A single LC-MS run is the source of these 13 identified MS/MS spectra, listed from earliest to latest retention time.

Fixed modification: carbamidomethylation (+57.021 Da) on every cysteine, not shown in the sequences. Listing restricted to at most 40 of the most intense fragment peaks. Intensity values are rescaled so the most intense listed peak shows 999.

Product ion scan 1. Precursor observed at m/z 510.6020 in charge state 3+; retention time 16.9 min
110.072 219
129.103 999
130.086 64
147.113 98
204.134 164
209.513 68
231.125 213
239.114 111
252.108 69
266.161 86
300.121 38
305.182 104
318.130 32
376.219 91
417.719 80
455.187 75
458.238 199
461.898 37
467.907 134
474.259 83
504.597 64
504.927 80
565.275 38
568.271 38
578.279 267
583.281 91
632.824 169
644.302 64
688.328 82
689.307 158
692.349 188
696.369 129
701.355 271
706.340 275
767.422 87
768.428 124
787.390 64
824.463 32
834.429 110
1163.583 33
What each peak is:
110.072 → immonium H
129.103 → y1-H2O
130.086 → y1-NH3
147.113 → y1
204.134 → y2
239.114 → int HT
266.161 → b2
300.121 → int TSE-H2O
305.182 → y3
318.130 → int TSE
376.219 → y4
417.719 → y8++
455.187 → int HTSE
467.907 → y13+++
474.259 → y9++
504.597 → p-H2O+++
504.927 → p-NH3+++
565.275 → b5-H2O
578.279 → y6
583.281 → b5
632.824 → y12++
688.328 → y7-H2O
689.307 → y7-NH3
692.349 → b13++
696.369 → b6
701.355 → y13++
706.340 → y7
824.463 → b7
834.429 → y8
1163.583 → y11
Peptide matches: {"KHTSEIKQSDATGK": "99%"}
Explained intensity: 82%
Cleavages seen: 11 of 13
Residues whose order the peaks leave open: S4-E5, S9-D10

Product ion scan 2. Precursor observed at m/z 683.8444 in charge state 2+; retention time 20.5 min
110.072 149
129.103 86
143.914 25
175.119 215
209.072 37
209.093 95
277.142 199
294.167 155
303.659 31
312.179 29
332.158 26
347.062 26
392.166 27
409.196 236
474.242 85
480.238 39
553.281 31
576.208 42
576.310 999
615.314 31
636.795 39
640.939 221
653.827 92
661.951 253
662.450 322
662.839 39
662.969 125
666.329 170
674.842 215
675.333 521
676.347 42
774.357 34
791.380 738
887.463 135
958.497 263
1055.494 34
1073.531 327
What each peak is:
110.072 → immonium H
175.119 → y1
277.142 → b2-NH3
294.167 → b2
332.158 → y3-NH3
392.166 → b3-NH3
409.196 → b3
474.242 → b9++
480.238 → b4
553.281 → b11++
576.310 → y6
615.314 → y12++
674.842 → p-H2O++
675.333 → p-NH3++
676.347 → b6
774.357 → b7-NH3
791.380 → b7
887.463 → y9
958.497 → y10
1055.494 → y11-H2O
1073.531 → y11
Peptide matches: {"HRDAPVDVGASSR": "99%"}
Explained intensity: 73%
Cleavages seen: 9 of 12
Residues whose order the peaks leave open: P5-V6, V8-G9, A10-S11

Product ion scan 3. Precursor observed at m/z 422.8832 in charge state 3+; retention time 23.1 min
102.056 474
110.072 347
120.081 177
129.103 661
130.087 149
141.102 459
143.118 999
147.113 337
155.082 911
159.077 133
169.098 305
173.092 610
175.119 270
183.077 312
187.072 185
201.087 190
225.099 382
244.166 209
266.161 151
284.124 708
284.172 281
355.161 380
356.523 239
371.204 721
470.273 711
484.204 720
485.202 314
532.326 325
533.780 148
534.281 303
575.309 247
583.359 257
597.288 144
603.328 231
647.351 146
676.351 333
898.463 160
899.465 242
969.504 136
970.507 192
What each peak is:
102.056 → a1
110.072 → immonium H
129.103 → y1-H2O
130.087 → y1-NH3
147.113 → y1
173.092 → a2
183.077 → b2-H2O
201.087 → b2
266.161 → y2-H2O
284.124 → int PAD
284.172 → y2
355.161 → int APAD
371.204 → y3
470.273 → y4
484.204 → b5
533.780 → y10++
583.359 → y5
597.288 → int PADAEI
898.463 → y8
969.504 → y9
Peptide matches: {"EAPADAEIVSHK": "99%"}
Explained intensity: 54%
Cleavages seen: 9 of 11
Residues whose order the peaks leave open: E1-A2, A6-E7

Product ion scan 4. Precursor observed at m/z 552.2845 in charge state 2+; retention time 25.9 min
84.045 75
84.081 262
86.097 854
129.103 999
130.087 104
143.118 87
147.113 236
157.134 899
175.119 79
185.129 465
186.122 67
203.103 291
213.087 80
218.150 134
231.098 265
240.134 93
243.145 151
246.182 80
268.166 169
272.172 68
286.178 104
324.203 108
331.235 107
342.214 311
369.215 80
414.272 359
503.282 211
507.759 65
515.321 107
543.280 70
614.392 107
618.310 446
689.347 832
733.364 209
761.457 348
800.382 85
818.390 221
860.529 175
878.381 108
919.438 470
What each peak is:
84.045 → immonium E-H2O
84.081 → immonium K-NH3
86.097 → immonium L/I
129.103 → y1-H2O
130.087 → y1-NH3
147.113 → y1
157.134 → a2
185.129 → b2
203.103 → int TE-CO
213.087 → int TE-H2O
218.150 → y2
231.098 → int TE
268.166 → b3-H2O
286.178 → b3
331.235 → y3
503.282 → y5
507.759 → y10-H2O++
543.280 → p-H2O++
618.310 → y6
689.347 → y7
800.382 → y8-H2O
818.390 → y8
919.438 → y9
Peptide matches: {"ALTEADGDLAK": "99%"}
Explained intensity: 75%
Cleavages seen: 8 of 10
Residues whose order the peaks leave open: A1-L2, G7-D8
Probably mixed in: GGKVFVTPAVK (2+), giving b3 243.145, y2 246.182, b4 342.214, y4 414.272, y5 515.321, y6 614.392, y7 761.457, y8 860.529

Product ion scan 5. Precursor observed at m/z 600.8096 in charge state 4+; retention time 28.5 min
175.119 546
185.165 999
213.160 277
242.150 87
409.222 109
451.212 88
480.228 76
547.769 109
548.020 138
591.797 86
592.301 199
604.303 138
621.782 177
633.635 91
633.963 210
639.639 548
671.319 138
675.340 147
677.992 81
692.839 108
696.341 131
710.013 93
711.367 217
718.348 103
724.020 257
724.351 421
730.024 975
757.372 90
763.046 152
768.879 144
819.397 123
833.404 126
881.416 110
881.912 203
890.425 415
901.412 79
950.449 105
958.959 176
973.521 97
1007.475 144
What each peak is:
175.119 → y1
185.165 → a2
213.160 → b2
409.222 → int TGIH
547.769 → y18++++
548.020 → y18++++ isotope
604.303 → y9++
639.639 → y15+++
696.341 → y17+++
711.367 → y11++
730.024 → y18+++
763.046 → y19+++
768.879 → y12++
833.404 → y13++
881.416 → y14-H2O++
881.912 → y14-NH3++
890.425 → y14++
950.449 → y15-NH3++
958.959 → y15++
Peptide matches: {"LVTGIHNEDTIEQYRENGRR": "99%"}
Explained intensity: 66%
Cleavages seen: 10 of 19
Residues whose order the peaks leave open: G4-I5, T10-I11, E12-R19

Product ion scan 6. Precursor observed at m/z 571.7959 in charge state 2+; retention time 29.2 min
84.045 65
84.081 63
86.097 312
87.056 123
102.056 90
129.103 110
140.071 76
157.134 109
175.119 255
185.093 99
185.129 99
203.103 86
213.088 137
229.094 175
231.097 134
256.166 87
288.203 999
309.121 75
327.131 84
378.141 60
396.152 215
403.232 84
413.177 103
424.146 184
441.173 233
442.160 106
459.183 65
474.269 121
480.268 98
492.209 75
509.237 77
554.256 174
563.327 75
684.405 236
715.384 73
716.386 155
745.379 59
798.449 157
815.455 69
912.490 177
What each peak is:
84.045 → immonium E-H2O
86.097 → immonium L/I
87.056 → immonium N
102.056 → a1
175.119 → y1
203.103 → a2
213.088 → b2-H2O
229.094 → int NN
231.097 → b2
288.203 → y2
327.131 → b3-H2O
403.232 → y3
441.173 → b4-H2O
442.160 → b4-NH3
459.183 → b4
474.269 → y4
554.256 → b5-H2O
684.405 → y6
798.449 → y7
912.490 → y8
Peptide matches: {"ETNNLPADLR": "99%"}
Explained intensity: 66%
Cleavages seen: 7 of 9
Residues whose order the peaks leave open: E1-T2, L5-P6

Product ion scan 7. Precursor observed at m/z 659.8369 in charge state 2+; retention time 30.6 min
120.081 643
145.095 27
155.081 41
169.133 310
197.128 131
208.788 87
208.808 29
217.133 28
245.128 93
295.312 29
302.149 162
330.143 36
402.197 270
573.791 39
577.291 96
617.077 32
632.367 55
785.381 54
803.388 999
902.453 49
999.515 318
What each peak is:
120.081 → immonium F
145.095 → a2
155.081 → b2-H2O
169.133 → int PV-CO
197.128 → int PV
217.133 → int FP-CO
245.128 → int FP
302.149 → b3-H2O
402.197 → y8++
573.791 → y11++
577.291 → y6
785.381 → y8-H2O
803.388 → y8
902.453 → y9
999.515 → y10
Peptide matches: {"ATFPVPEGTQSGK": "90%"}
Explained intensity: 92%
Cleavages seen: 5 of 12
Protein match: Chaperone protein DnaJ (dnaJ, A0AB73FZG7)
Residues whose order the peaks leave open: A1-T2, P6-E7, G8-K13

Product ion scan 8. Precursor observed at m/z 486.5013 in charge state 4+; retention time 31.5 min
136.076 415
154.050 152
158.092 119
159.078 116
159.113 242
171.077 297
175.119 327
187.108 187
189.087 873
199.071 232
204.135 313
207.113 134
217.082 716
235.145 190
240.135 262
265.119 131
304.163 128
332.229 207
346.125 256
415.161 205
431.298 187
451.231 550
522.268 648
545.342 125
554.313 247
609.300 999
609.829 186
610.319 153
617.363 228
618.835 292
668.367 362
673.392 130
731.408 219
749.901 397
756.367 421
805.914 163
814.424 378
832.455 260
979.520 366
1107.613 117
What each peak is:
136.076 → immonium Y
159.113 → a2
187.108 → b2
204.135 → y2
332.229 → y3
346.125 → int SEE
431.298 → y4
554.313 → y10++
609.829 → y11-H2O++
610.319 → y11-NH3++
617.363 → y6
618.835 → y11++
668.367 → y12++
731.408 → y7
749.901 → y13++
805.914 → y14-NH3++
814.424 → y14++
832.455 → y8
979.520 → y9
1107.613 → y10
Peptide matches: {"VSEEYVEKFTNGEVKGK": "99%"}
Explained intensity: 43%
Cleavages seen: 13 of 16
Residues whose order the peaks leave open: V1-S2, G12-E13, G16-K17
Probably mixed in: ESFSAFER (2+), giving y1 175.119, b2 217.082, y2 304.163, y3 451.231, y4 522.268, y5 609.300, y6 756.367

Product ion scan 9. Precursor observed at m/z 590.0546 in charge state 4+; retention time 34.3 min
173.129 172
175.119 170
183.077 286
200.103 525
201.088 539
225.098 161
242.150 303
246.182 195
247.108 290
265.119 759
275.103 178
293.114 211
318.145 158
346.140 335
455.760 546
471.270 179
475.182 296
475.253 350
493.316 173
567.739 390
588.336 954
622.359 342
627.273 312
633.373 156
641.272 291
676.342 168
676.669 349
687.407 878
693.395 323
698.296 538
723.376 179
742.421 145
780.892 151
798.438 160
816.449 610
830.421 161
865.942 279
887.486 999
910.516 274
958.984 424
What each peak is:
183.077 → b2-NH3
200.103 → b2
723.376 → y12++
780.892 → y13++
830.421 → y14++
865.942 → y15++
958.984 → y16++
Peptide matches: {"AQLQWAVDHAKDDEYKQIAK": "90%"}
Explained intensity: 14%
Cleavages seen: 6 of 19
Residues whose order the peaks leave open: A1-Q2, L3-Q4, H9-K20
Probably mixed in: EYAEVLNDVK (2+), giving y2 246.182, b2 293.114, y4 475.253, y5 588.336, y6 687.407, y7 816.449, y8 887.486

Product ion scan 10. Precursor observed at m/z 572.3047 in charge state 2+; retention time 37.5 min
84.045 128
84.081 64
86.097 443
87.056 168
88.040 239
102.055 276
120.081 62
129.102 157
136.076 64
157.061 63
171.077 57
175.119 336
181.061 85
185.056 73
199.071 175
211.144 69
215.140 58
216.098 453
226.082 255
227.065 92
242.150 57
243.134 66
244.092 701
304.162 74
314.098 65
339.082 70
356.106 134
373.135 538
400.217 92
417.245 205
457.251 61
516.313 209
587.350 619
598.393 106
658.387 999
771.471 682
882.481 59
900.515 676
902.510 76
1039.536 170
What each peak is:
84.045 → immonium E-H2O
86.097 → immonium L/I
87.056 → a1
102.055 → immonium E
175.119 → y1
215.140 → int EL-CO
216.098 → a2
226.082 → b2-H2O
227.065 → b2-NH3
242.150 → int AAV
243.134 → int EL
244.092 → b2
304.162 → y2
356.106 → b3-NH3
373.135 → b3
400.217 → y3-NH3
417.245 → y3
516.313 → y4
587.350 → y5
658.387 → y6
771.471 → y7
900.515 → y8
Peptide matches: {"NEELAAVLER": "99%"}
Explained intensity: 81%
Cleavages seen: 8 of 9
Residues whose order the peaks leave open: N1-E2

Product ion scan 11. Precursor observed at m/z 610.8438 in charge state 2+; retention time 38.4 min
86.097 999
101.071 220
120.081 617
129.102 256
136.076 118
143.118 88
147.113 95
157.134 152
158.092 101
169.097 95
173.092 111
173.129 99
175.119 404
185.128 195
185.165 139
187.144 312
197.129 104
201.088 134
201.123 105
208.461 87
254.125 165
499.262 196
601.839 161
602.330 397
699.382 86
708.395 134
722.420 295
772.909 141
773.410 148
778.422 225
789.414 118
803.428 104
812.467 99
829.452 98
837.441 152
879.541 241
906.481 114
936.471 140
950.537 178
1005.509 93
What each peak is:
86.097 → immonium L/I
120.081 → immonium F
158.092 → y1-NH3
173.129 → int SI-CO
175.119 → y1
201.123 → int SI
254.125 → b2-NH3
499.262 → b4
601.839 → p-H2O++
602.330 → p-NH3++
699.382 → b6
722.420 → y6
812.467 → b7
837.441 → y7
950.537 → y8
Peptide matches: {"NRLDSIISFR": "99%"}
Explained intensity: 53%
Cleavages seen: 6 of 9
Residues whose order the peaks leave open: N1-R2, S5-I6, S8-F9

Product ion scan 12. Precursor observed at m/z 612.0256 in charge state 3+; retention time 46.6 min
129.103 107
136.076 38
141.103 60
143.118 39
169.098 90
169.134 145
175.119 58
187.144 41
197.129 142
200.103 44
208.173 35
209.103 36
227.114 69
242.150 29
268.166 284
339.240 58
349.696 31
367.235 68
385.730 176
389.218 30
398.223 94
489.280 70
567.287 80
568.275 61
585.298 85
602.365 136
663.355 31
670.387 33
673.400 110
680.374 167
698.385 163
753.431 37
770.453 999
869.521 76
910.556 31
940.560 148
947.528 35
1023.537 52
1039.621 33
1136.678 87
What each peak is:
141.103 → int PA-CO
169.098 → int PA
169.134 → int PV-CO
175.119 → y1
197.129 → int PV
200.103 → b2
242.150 → int AAV
268.166 → int GIP
367.235 → int GIPV
385.730 → y7++
489.280 → y4
602.365 → y5
673.400 → y6
753.431 → y7-NH3
770.453 → y7
869.521 → y8
947.528 → b11-H2O
Peptide matches: {"QAAVAGGIPVTVPALTVNR": "90%"}
Explained intensity: 62%
Cleavages seen: 7 of 18
Protein match: Acetyl-CoA acetyltransferase (WJ35_21195, A0A1B4LK76)
Residues whose order the peaks leave open: Q1-A2, A3-T11, T16-N18

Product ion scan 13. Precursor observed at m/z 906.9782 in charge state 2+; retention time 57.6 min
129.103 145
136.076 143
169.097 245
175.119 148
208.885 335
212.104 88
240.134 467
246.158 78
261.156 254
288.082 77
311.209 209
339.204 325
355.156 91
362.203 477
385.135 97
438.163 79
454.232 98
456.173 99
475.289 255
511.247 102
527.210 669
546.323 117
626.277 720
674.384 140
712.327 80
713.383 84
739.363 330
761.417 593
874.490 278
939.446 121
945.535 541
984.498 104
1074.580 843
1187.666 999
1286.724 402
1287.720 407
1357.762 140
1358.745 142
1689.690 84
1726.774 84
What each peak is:
129.103 → y1-H2O
169.097 → int PA
240.134 → int PAA
261.156 → y2
288.082 → b3
339.204 → int PAAV
362.203 → y3
385.135 → b4
438.163 → b5-H2O
456.173 → b5
475.289 → y4
527.210 → b6
546.323 → y5
626.277 → b7
674.384 → y6
739.363 → b8
761.417 → y7
874.490 → y8
939.446 → b10
945.535 → y9
1074.580 → y10
1187.666 → y11
1286.724 → y12
1287.720 → y12 isotope
1357.762 → y13
Peptide matches: {"GDDPAAVLEALSQALTNK": "99%"}
Explained intensity: 82%
Cleavages seen: 14 of 17
Residues whose order the peaks leave open: G1-D3, N17-K18

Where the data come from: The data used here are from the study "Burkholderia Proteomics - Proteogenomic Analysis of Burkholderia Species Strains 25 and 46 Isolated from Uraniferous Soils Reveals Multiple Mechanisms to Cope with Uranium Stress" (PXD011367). The sample is from Burkholderia sp. H5.7(2011). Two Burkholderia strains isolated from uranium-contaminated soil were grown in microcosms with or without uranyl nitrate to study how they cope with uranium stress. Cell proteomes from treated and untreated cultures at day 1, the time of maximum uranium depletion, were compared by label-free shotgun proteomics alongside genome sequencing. Cell pellets lysed in SDS buffer with freeze-thaw and bead beating; SDS-PAGE lanes cut into four sections, in-gel trypsin digestion; nanoLC C18 60 min gradient, Q Exactive HF data-dependent MS/MS; three technical replicates. Sample conditions: strain: SRS-46; genome: SAMN08567954; material: cells; treatment: untreated (no uranium); dose: 0 µM uranium; time: 1 day; medium: 4 M medium with 0.04% yeast extract. Protease for the digest: trypsin.